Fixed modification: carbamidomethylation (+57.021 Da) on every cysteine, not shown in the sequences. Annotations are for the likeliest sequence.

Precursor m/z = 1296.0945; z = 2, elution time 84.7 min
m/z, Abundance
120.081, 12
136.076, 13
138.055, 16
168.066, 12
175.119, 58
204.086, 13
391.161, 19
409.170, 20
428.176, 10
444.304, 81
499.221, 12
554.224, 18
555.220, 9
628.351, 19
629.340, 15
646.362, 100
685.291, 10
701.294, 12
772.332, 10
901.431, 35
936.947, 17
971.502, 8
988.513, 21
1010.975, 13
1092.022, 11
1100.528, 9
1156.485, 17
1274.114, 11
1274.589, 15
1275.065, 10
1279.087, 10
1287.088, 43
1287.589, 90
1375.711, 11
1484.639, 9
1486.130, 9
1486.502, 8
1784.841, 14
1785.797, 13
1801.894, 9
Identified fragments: Imm-F at 120.08 | Imm-Y at 136.08 | y(1) at 175.12 | b(4)-H2O at 391.16 | b(4) at 409.17 | internal-PSNE at 428.18 | y(3) at 444.30 | b(5)-H2O at 554.22 | y(5)-H2O at 628.35 | y(5)-NH3 at 629.34 | y(5) at 646.36 | internal-PSNEAW at 685.29 | b(6)-H2O at 701.29 | b(7)-H2O at 772.33 | y(15)++ at 901.43 | y(16)++ at 936.95 | y(8)-NH3 at 971.50 | y(8) at 988.51 | y(18)++ at 1092.02 | y(9)-NH3 at 1100.53 | parent-H2O++ at 1287.09 | parent-NH3++ at 1287.59 | y(15)-NH3 at 1784.84
Ranking:
* GSYTYFAPSNEAWENLDSDIRR [fairly confident, 90%]
PTMs: none
Chemical formula: C114H163N31O39
Calculated monoisotopic mass: 2590.1724 Da
Mass error: +0.8 ppm
Intensity explained: 77%
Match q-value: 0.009
Source protein: Periostin (Postn, Q62009)
Residues: 132-153
Protein's organism: Mus musculus

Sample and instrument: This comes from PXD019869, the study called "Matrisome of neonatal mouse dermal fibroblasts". Sample: Mus musculus. The sample: material: extracellular matrix deposited by neonatal dermal fibroblasts; genotype: wild type; extract: decellularized matrix, urea solubilized, deglycosylated, Lys-C/trypsin digest. Digestion enzyme: trypsin. Measurements were performed with LTQ Orbitrap Velos as the instrument.